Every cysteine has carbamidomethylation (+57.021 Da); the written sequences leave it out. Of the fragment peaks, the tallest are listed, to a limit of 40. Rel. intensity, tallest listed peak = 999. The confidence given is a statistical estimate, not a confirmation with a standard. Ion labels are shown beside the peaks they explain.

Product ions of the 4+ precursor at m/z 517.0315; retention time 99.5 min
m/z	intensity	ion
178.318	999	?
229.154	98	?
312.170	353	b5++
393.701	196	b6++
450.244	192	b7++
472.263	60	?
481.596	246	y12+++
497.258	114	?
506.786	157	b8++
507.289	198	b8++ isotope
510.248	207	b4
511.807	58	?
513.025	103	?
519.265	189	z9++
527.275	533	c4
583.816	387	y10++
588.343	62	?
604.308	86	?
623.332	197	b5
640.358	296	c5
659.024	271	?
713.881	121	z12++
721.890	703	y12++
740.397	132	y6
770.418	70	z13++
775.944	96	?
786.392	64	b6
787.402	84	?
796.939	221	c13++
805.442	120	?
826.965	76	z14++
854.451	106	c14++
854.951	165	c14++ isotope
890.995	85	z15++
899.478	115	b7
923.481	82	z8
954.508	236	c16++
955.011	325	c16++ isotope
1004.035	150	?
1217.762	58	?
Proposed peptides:
1) HMQIIYLINAQHIDSLR (99%)
Mods: none | Formula: C92H149N27O25S | Calculated mass: 2064.0939 Da | Mass error: +1.5 ppm | Intensity explained: 71% | Neutral mass: 2064.097 Da | Residues the ladder does not order: H1-M2, A10-Q11, H12-I13, S15-L16

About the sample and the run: Enzyme used for proteolysis: trypsin. Method used for fragmentation: EThcD.